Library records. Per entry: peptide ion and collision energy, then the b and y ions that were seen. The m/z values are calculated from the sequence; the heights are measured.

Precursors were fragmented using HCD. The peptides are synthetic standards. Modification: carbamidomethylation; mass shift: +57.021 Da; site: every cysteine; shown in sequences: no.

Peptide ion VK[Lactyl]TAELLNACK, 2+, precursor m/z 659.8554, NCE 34
(147.113) 63 y1,
(300.192) 100 b2,
(401.239) 27 b3,
(601.319) 22 b5,
(714.403) 15 b6

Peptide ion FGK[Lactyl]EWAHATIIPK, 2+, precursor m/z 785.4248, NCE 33
(147.113) 20 y1,
(205.097) 1 b2,
(244.166) 100 y2,
(357.250) 7 y3,
(405.213) 20 b3,
(464.719) 1 b7++,
(470.334) 1 y4,
(500.238) 2 b8++,
(534.256) 5 b4,
(550.762) 7 b9++,
(571.381) 2 y5,
(607.304) 1 b10++,
(642.419) 4 y6,
(683.380) 3 y11++,
(711.891) 3 y12++,
(720.335) 3 b5,
(779.477) 5 y7,
(791.372) 6 b6,
(850.515) 5 y8,
(928.431) 11 b7,
(999.468) 15 b8,
(1036.594) 7 y9,
(1100.516) 22 b9,
(1165.636) 4 y10,
(1213.600) 20 b10,
(1326.684) 30 b11

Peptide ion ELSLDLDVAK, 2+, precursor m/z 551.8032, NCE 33
(147.113) 34 y1,
(218.150) 27 y2,
(243.134) 20 b2,
(317.218) 22 y3,
(330.166) 5 b3,
(432.245) 24 y4,
(545.329) 34 y5,
(660.356) 100 y6,
(773.440) 32 y7,
(860.472) 88 y8

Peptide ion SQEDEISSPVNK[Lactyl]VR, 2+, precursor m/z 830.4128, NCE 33
(175.119) 19 y1,
(216.098) 48 b2,
(274.187) 4 y2,
(345.140) 8 b3,
(460.167) 7 b4,
(474.303) 4 y3,
(588.346) 6 y4,
(589.210) 9 b5,
(687.415) 1 y5,
(702.294) 2 b6,
(784.468) 44 y6,
(871.500) 32 y7,
(958.532) 100 y8,
(1071.616) 32 y9,
(1072.479) 1 b10,
(1200.658) 14 y10,
(1315.685) 19 y11,
(1444.728) 16 y12